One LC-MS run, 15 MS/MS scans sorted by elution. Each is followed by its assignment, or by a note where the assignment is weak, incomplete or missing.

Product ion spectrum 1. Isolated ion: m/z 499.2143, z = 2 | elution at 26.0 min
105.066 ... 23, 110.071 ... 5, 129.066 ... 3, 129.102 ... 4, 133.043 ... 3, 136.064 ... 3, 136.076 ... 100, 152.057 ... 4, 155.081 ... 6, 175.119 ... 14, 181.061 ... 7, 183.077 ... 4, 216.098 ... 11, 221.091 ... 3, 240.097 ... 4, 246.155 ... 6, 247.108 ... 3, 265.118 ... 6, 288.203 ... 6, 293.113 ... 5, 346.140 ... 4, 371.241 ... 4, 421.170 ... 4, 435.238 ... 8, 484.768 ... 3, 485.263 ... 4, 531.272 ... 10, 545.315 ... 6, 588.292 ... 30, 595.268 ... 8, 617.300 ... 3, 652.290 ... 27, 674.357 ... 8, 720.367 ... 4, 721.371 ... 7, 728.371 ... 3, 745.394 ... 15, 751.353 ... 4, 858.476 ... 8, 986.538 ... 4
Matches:
  [-18.0106]-EAYGC[+57.0215]M[+15.9949]IR (70%)
  something unlisted (30%)
Interpreted peaks: [(136.08, "imm. Y"), (588.29, "y5-CH4SO"), (652.29, "y5"), (175.12, "y1"), (531.27, "y4-CH4SO"), (595.27, "y4"), (435.24, "y3"), (155.08, "a2"), (288.20, "y2"), (371.24, "y3-CH4SO"), (346.14, "b3"), (183.08, "b2"), (751.35, "y6-CH4SO"), (221.09, "internal YG"), (133.04, "imm. C(cam)")]

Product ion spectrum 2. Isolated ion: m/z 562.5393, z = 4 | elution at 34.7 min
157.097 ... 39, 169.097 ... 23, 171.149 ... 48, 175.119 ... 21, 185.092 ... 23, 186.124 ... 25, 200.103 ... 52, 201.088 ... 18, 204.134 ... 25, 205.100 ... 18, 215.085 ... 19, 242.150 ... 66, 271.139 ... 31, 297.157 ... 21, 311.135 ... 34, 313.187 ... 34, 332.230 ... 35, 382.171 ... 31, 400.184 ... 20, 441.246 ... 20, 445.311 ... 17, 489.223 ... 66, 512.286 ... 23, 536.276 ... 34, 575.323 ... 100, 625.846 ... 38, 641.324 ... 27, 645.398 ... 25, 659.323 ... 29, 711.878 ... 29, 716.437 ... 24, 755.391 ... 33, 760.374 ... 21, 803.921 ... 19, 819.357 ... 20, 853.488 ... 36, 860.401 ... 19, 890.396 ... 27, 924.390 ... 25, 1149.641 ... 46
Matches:
  LQAAGAEPSGNTPAQHAAEIK[+58.0055]K (30%)
  something unlisted (70%)
Interpreted peaks: [(242.15, "b2"), (200.10, "internal AAG"), (313.19, "b3"), (536.28, "y15 3+"), (755.39, "y14 2+"), (271.14, "internal QAA"), (711.88, "y13 2+"), (641.32, "b7"), (512.29, "b6"), (297.16, "internal PAQ"), (441.25, "b5"), (803.92, "y15 2+")]

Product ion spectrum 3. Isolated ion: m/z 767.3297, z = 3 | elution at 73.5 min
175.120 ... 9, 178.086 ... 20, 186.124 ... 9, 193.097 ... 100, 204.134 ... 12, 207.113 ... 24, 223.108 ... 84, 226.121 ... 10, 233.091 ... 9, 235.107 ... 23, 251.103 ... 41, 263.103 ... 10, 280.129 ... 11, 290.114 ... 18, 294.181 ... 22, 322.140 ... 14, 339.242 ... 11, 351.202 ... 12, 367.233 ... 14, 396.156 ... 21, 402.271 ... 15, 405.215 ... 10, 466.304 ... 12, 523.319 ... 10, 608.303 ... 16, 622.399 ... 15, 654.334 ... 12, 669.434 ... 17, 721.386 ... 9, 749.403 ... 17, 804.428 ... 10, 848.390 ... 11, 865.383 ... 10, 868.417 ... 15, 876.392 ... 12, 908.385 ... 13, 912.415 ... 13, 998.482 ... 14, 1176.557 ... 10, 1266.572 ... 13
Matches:
  YSYASSGTC[+57.0215]GFGH[+57.0215]M[+15.9949]LGEQFK (30%)
  something unlisted (70%)
Interpreted peaks: [(223.11, "a2"), (251.10, "b2"), (294.18, "y2"), (396.16, "b3-H2O"), (608.30, "y5"), (868.42, "y7"), (322.14, "internal SYA"), (908.39, "y16 2+"), (1266.57, "y10"), (876.39, "y16-CH4SO 2+"), (405.22, "y3-NH3"), (721.39, "y6"), (233.09, "b2-H2O")]

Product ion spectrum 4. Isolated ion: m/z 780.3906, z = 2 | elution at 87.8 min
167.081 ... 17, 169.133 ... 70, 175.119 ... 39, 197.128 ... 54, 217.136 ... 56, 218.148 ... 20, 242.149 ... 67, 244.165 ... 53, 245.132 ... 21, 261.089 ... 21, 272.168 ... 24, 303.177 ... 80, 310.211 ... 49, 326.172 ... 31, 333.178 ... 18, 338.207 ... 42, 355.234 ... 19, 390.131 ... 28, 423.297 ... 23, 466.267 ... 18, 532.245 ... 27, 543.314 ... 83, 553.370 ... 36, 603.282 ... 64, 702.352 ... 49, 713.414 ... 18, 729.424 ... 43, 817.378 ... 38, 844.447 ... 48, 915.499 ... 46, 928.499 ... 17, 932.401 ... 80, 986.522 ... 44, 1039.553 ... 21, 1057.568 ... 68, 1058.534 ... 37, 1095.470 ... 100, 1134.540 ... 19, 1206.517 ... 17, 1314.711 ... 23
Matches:
  EMEIAAAN[+0.9840]AVAELAR (98%)
Chemical formula: C65H110N18O24S
Intensity explained: 26%
Backbone bonds with an ion: 8 of 14
Protein match: Fused malic enzyme oxidoreductase phosphotransacetylase (maeB1, Q1LIV8)
Taxon: Cupriavidus metallidurans
Interpreted peaks: [(1057.57, "y11"), (242.15, "internal AVA"), (844.45, "y8"), (915.50, "y9"), (986.52, "y10"), (729.42, "y7"), (175.12, "y1"), (390.13, "b3"), (261.09, "b2"), (1039.55, "y11-H2O")]

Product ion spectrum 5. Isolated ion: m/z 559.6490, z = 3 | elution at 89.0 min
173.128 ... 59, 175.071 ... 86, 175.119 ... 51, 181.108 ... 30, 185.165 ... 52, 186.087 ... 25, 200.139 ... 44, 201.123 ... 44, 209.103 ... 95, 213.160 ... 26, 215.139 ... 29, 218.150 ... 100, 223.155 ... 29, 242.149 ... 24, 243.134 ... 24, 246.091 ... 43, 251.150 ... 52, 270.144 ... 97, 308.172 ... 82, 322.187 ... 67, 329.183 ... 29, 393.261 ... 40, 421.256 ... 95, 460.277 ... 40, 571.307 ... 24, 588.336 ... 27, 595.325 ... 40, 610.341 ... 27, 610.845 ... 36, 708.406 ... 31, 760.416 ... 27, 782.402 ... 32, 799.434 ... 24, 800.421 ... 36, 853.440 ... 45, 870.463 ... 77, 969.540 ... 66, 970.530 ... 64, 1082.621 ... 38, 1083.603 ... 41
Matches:
  SSLVAHLVAQT[-18.0106]QLEAK (85%)
  something unlisted (15%)
Chemical formula: C74H125N21O23
Intensity explained: 80%
Backbone bonds with an ion: 9 of 15
Protein match: Histone-like DNA-binding protein (Rmet_4742, Q1LE22)
Taxon: Cupriavidus metallidurans
Interpreted peaks: [(218.15, "y2"), (270.14, "b3-H2O"), (421.26, "internal LVAH"), (209.10, "internal AH"), (175.07, "b2"), (308.17, "internal VAH"), (870.46, "y8"), (322.19, "internal AHL"), (969.54, "y9"), (185.17, "internal LV-CO"), (251.15, "internal HL"), (853.44, "y8-NH3"), (201.12, "y2-NH3"), (200.14, "y2-H2O"), (595.33, "b6"), (460.28, "y4"), (1082.62, "y10"), (610.85, "y11 2+ isotope"), (782.40, "y7-NH3"), (708.41, "b7"), (181.11, "internal AH-CO"), (329.18, "y3-H2O"), (215.14, "internal LE-CO"), (223.16, "internal HL-CO"), (610.34, "y11 2+"), (588.34, "y5"), (213.16, "internal LV"), (243.13, "internal LE"), (242.15, "internal QL"), (799.43, "y7"), (571.31, "y5-NH3")]

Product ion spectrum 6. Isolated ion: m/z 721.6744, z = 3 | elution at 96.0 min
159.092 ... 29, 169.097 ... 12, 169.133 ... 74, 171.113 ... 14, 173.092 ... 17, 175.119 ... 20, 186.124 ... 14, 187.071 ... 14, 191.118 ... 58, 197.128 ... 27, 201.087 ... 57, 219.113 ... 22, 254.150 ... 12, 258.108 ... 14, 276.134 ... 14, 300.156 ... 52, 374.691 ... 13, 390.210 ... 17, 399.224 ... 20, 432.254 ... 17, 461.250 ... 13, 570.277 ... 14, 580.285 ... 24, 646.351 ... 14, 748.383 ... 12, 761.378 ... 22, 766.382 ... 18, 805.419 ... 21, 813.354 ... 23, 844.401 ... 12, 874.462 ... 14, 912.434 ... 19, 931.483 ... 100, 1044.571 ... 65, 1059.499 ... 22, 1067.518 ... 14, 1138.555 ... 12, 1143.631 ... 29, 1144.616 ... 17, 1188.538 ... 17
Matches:
  AFGEATGLDLEFVQDNH[+57.0215]SR (70%)
  something unlisted (30%)
Interpreted peaks: [(191.12, "a2"), (813.35, "y6"), (219.11, "b2"), (1059.50, "y8"), (399.22, "internal GLDL"), (175.12, "y1"), (912.43, "y7"), (1188.54, "y9"), (258.11, "internal GEA"), (570.28, "y4"), (276.13, "b3"), (844.40, "y14 2+")]

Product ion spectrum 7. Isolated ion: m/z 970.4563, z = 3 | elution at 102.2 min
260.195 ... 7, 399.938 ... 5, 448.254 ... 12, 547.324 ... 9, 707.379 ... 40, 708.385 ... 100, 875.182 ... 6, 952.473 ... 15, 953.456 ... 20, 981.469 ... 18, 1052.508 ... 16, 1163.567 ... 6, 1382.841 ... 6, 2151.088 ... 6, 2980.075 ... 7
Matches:
  TTGNAGGSHN[+0.9840]LTLTSSQTQAGDDFVGMLK (25%)
  TTGN[+0.9840]AGGSHNLTLTSSQTQAGDDFVGMLK (25%)
  TTGNAGGSHNLTLTSSQ[+0.9840]TQAGDDFVGMLK (5%)
  something unlisted (45%)
Interpreted peaks for the first candidate: [(981.47, "y9"), (1052.51, "y10"), (448.25, "y4"), (547.32, "y5"), (260.20, "y2")]

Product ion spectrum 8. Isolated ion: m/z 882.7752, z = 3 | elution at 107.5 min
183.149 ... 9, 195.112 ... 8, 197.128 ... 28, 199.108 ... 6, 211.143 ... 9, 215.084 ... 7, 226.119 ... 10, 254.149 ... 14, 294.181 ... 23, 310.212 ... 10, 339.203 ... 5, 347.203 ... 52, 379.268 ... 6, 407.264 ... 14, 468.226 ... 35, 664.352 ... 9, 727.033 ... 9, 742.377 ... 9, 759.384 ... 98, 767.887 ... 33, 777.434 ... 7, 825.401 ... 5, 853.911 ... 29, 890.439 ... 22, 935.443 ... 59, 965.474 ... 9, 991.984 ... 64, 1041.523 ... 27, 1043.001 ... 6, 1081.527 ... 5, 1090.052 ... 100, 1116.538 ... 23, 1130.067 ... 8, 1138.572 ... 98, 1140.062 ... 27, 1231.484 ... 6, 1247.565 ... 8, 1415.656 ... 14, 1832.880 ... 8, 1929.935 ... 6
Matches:
  C[+39.9949]VKPPVIYGDVYRPEPMTVDTAR (70%)
  something unlisted (30%)
Interpreted peaks: [(1090.05, "y19 2+"), (759.38, "y20 3+"), (1138.57, "y20 2+"), (991.98, "y17 2+"), (935.44, "y16 2+"), (347.20, "y3"), (468.23, "b4"), (767.89, "y13 2+"), (853.91, "y15 2+"), (197.13, "internal PV"), (1041.52, "y18 2+"), (1116.54, "y10"), (294.18, "internal PPV"), (890.44, "y8"), (407.26, "internal PPVI"), (310.21, "internal PVI"), (664.35, "b6"), (1130.07, "y20-NH3 2+"), (195.11, "internal PP"), (215.08, "a2"), (777.43, "b7"), (825.40, "y14 2+"), (1081.53, "y19-NH3 2+")]

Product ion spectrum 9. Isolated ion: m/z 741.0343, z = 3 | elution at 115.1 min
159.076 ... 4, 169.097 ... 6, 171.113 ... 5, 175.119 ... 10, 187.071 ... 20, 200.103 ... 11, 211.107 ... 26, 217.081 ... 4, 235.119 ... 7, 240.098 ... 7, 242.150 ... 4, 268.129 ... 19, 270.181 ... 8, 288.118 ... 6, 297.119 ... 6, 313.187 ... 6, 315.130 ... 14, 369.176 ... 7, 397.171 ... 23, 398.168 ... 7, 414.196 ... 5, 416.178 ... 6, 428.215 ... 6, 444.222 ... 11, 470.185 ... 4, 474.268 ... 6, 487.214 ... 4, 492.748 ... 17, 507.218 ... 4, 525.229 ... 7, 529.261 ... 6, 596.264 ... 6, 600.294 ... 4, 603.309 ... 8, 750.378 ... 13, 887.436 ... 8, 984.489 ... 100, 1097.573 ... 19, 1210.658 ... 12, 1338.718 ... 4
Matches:
  LN[-17.0265]GEQATDAQLLPHFEAVER (70%)
  something unlisted (30%)
Interpreted peaks: [(984.49, "y8"), (211.11, "b2"), (397.17, "b4"), (187.07, "internal GE"), (1097.57, "y9"), (268.13, "b3"), (492.75, "y8 2+"), (315.13, "internal GEQ"), (750.38, "y6"), (1210.66, "y10"), (200.10, "internal QA"), (444.22, "y7 2+"), (175.12, "y1"), (887.44, "y7"), (603.31, "y5"), (369.18, "a4"), (525.23, "b5"), (235.12, "internal PH"), (416.18, "internal QATD"), (596.26, "b6"), (288.12, "internal ATD"), (313.19, "internal AQL"), (474.27, "y4"), (428.22, "internal DAQL"), (297.12, "internal GEQ-H2O"), (171.11, "internal AV"), (217.08, "internal TD"), (242.15, "internal QL"), (159.08, "internal GE-CO"), (507.22, "b5-H2O"), (1338.72, "y11")]

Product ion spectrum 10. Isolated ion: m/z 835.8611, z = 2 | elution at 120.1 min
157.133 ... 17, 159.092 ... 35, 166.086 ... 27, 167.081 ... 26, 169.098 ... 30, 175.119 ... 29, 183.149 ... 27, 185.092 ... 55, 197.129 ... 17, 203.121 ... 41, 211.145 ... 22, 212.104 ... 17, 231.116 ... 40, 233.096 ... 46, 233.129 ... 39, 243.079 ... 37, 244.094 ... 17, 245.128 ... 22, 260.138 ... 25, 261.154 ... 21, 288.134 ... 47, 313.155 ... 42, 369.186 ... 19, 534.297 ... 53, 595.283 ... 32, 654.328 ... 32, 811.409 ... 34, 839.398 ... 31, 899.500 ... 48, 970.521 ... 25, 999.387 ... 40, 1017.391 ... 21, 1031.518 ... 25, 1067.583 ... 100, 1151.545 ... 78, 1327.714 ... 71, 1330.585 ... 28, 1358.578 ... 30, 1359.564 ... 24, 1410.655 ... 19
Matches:
  EMGSDPDREPPFFF (90%)
Chemical formula: C76H103N17O24S
Intensity explained: 30%
Backbone bonds with an ion: 5 of 13
Protein match: Probable 2-keto-4-pentenoate hydratase / 2-oxohepta-3-ene-1,7-dioic acid hydratase (Catechol pathway) oxidoreductase protein (Rmet_0279, Q1LRR1)
Taxon: Cupriavidus metallidurans
Interpreted peaks: [(1151.55, "y9"), (233.10, "a2"), (313.16, "y2"), (999.39, "b9-H2O"), (243.08, "b2-H2O"), (595.28, "internal PDREP"), (654.33, "y5"), (1358.58, "b12"), (166.09, "y1"), (1017.39, "b9"), (369.19, "internal PDR"), (1410.66, "y12")]

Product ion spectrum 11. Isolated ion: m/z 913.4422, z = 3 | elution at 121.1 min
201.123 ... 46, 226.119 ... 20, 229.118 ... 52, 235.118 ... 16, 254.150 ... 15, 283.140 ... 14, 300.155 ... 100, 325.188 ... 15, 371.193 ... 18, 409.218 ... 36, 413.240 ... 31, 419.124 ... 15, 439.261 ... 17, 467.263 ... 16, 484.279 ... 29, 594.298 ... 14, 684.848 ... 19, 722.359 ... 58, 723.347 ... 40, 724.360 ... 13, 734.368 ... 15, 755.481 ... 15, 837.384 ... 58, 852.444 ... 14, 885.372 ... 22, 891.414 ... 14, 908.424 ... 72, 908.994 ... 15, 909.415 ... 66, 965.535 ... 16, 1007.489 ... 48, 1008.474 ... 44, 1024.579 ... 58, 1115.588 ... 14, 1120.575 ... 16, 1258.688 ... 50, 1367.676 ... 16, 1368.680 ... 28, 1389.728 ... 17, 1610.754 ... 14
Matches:
  DLALAYSPGVAAAC[+57.0215]EEIVAN[+0.9840]QANSFR (80%)
  DLALAYSPGVAAAC[+57.0215]EEIVANQ[+0.9840]ANSFR (5%)
Protein match: Fused malic enzyme oxidoreductase phosphotransacetylase (maeB1, Q1LIV8)
Taxon: Cupriavidus metallidurans
Interpreted peaks for the first candidate: [(300.16, "b3"), (908.42, "y8"), (722.36, "y6"), (837.38, "y7"), (229.12, "b2"), (1007.49, "y9"), (201.12, "a2"), (409.22, "y3"), (413.24, "b4"), (484.28, "b5"), (1120.58, "y10"), (467.26, "internal PGVAAA"), (419.12, "internal C[+57.0215]EE"), (254.15, "internal PGV"), (325.19, "internal PGVA"), (734.37, "b7"), (594.30, "y5")]

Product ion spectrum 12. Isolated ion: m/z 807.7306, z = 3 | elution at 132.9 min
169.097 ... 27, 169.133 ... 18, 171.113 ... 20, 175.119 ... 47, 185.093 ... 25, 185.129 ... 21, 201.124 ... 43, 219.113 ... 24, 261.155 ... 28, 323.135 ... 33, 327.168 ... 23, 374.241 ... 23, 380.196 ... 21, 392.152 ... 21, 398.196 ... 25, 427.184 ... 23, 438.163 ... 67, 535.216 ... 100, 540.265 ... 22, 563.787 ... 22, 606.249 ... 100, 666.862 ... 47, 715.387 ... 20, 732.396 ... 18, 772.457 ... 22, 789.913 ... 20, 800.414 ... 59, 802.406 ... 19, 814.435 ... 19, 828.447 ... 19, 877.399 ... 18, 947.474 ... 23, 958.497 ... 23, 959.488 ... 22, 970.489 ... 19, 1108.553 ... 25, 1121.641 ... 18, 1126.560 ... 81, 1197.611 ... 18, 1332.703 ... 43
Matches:
  [-18.0106]-EPNDPAWYGLVAPAGTPDDVINK (40%)
  something unlisted (60%)
Interpreted peaks: [(606.25, "b6"), (535.22, "b5"), (1126.56, "y11"), (438.16, "b4"), (800.41, "y7"), (323.14, "b3"), (261.16, "y2"), (169.10, "internal PA"), (1108.55, "y11-H2O"), (374.24, "y3"), (427.18, "internal PDDV"), (327.17, "internal PAGT"), (958.50, "y9"), (563.79, "y11 2+"), (540.27, "internal PDDVI"), (171.11, "internal GL"), (1197.61, "y12")]

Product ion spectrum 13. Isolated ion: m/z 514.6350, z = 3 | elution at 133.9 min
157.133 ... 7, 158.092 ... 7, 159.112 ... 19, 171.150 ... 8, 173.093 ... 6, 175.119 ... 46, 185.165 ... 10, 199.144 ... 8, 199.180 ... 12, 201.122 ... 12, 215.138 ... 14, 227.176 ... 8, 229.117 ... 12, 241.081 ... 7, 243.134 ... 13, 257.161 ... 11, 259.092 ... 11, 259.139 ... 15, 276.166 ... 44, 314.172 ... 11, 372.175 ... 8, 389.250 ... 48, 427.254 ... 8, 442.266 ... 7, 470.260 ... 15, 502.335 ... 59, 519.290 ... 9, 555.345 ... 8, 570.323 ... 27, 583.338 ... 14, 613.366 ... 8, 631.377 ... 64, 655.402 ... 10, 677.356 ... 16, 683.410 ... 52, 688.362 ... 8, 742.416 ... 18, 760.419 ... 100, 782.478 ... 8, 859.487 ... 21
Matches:
  AK[+57.0215]LEALVEELITR (50%)
  [+57.0215]-AKLEALVEELITR (25%)
  something unlisted (25%)
Interpreted peaks for the first candidate: [(760.42, "y6"), (631.38, "y5"), (502.34, "y4"), (683.41, "b6"), (389.25, "y3"), (175.12, "y1"), (276.17, "y2"), (570.32, "b5"), (859.49, "y7"), (742.42, "y6-H2O"), (259.14, "y2-NH3"), (215.14, "internal IT"), (243.13, "internal LE"), (201.12, "internal VE-CO"), (229.12, "internal VE"), (199.18, "internal LI-CO"), (257.16, "b2"), (259.09, "internal EE"), (314.17, "internal LEA"), (613.37, "y5-H2O"), (372.18, "internal EEL"), (227.18, "internal LI"), (427.25, "internal LEAL"), (782.48, "b7"), (158.09, "y1-NH3"), (241.08, "internal EE-H2O")]

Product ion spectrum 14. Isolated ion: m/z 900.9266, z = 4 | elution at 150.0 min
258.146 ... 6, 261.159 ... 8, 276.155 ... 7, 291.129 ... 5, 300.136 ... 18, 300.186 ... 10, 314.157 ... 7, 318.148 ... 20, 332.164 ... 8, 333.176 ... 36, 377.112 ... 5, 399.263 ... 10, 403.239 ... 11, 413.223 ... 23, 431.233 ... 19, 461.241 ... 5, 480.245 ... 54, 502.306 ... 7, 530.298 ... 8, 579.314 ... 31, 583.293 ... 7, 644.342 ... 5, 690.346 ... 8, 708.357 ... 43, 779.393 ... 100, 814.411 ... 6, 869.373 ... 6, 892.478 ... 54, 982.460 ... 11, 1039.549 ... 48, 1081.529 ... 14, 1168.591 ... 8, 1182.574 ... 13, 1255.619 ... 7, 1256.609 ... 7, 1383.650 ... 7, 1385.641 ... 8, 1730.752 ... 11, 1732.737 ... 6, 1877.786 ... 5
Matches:
  VMSLVNSTPEFTEQHLVTN[+0.9840]GC[+57.0215]SEFLAEVFGEK (85%)
  something unlisted (15%)
Chemical formula: C158H242N38O54S2
Intensity explained: 81%
Backbone bonds with an ion: 14 of 31
Protein match: Endoribonuclease L-PSP (Protein synthesis inhibitor) (Rmet_2512, Q1LKD7)
Taxon: Cupriavidus metallidurans
Interpreted peaks: [(779.39, "y7"), (480.25, "y4"), (892.48, "y8"), (1039.55, "y9"), (708.36, "y6"), (333.18, "y3"), (579.31, "y5"), (413.22, "b4-H2O"), (318.15, "b3"), (431.23, "b4"), (300.14, "b3-H2O"), (403.24, "a4"), (530.30, "b5"), (690.35, "y6-H2O"), (261.16, "internal FL"), (1168.59, "y10"), (332.16, "internal MSL"), (276.16, "y2"), (502.31, "a5"), (1255.62, "y11"), (814.41, "b8-H2O"), (258.15, "y2-H2O"), (644.34, "b6"), (377.11, "internal C[+57.0215]SE"), (461.24, "internal EFLA")]

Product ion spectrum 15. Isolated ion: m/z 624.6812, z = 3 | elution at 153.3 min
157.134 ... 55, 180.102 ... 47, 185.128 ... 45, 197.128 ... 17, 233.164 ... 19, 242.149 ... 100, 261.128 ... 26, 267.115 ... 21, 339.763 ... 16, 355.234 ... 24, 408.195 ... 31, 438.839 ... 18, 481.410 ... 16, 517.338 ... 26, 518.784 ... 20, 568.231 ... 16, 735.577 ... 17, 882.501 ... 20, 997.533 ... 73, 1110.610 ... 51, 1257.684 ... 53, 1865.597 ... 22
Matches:
  IAGLLM[+15.9949]FIN[+0.9840]DIHSLGLK (99%)
Chemical formula: C86H142N20O24S
Intensity explained: 69%
Backbone bonds with an ion: 8 of 16
Protein match: ABC-type transporter, periplasmic component (Rmet_3518, Q1LHI6)
Taxon: Cupriavidus metallidurans
Interpreted peaks: [(242.15, "b3"), (997.53, "y9"), (157.13, "a2"), (1257.68, "y11"), (1110.61, "y10"), (185.13, "b2"), (408.20, "internal LM[+15.9949]F"), (517.34, "y5"), (261.13, "internal LM[+15.9949]"), (355.23, "b4"), (882.50, "y8")]

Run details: The sample was taken from Cupriavidus metallidurans CH34. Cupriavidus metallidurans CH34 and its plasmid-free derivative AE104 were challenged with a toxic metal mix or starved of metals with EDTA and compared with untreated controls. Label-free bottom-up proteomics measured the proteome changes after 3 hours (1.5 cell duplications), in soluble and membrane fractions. Protein cleavage by trypsin. Acquired on Orbitrap Exploris 480 with HCD.